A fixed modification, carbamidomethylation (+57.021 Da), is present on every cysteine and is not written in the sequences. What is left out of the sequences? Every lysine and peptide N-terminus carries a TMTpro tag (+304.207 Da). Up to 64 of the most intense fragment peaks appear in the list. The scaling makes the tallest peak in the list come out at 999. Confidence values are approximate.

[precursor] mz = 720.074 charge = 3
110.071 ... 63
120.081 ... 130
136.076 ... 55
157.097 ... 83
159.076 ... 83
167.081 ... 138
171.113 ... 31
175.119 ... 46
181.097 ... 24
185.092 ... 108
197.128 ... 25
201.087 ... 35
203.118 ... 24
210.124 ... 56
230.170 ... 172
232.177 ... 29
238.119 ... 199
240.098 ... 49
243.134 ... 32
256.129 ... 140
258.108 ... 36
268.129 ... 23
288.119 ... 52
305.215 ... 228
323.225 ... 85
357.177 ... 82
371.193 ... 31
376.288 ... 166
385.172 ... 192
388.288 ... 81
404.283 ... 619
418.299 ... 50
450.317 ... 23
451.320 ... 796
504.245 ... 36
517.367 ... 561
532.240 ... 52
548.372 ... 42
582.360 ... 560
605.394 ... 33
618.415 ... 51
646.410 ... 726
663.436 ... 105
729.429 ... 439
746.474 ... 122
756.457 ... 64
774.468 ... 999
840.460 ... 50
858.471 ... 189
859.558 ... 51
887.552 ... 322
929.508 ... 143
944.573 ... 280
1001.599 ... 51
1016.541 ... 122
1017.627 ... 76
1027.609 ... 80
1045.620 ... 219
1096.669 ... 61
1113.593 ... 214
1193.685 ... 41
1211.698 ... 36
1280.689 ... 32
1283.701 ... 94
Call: VIEQLGTPSAEFMK (confidence 0.99)
Calculated mass: 2157.2001 Da
Backbone bonds with an ion: 13 of 13
Species: Mus musculus
Annotated peaks: 451.32: y1, 582.36: y2, 729.43: y3, 858.47: y4, 929.51: y5, 1016.54: y6, 1113.59: y7, 404.28: b1, 517.37: b2, 646.41: b3, 774.47: b4, 887.55: b5, 944.57: b6, 1045.62: b7, 840.46: y4-H2O, 756.46: b4-H2O, 1027.61: b7-H2O, 1211.70: b9-H2O, 376.29: a1, 618.42: a3, 746.47: a4, 859.56: a5, 1017.63: a7, 157.10: int PS-CO, 159.08: int GT, 167.08: int PS-H2O, 171.11: int LG, 185.09: int PS, 201.09: int AE, 238.12: int GTP-H2O, 240.10: int EQ-H2O, 243.13: int IE, 256.13: int GTP, 258.11: int EQ, 288.12: int SAE, 357.18: int TPSA, 371.19: int IEQ, 385.17: int PSAE, 532.24: int PSAEF, 120.08: Imm-F, 305.22: whole tag

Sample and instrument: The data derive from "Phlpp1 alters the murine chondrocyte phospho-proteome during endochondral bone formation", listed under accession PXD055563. Sample organism: Mus musculus. Conditions of this sample: material: chondrocytes; extract: total protein (unenriched); fraction: 08. The peptides result from digestion with trypsin. Spectrometer: Orbitrap Fusion Lumos.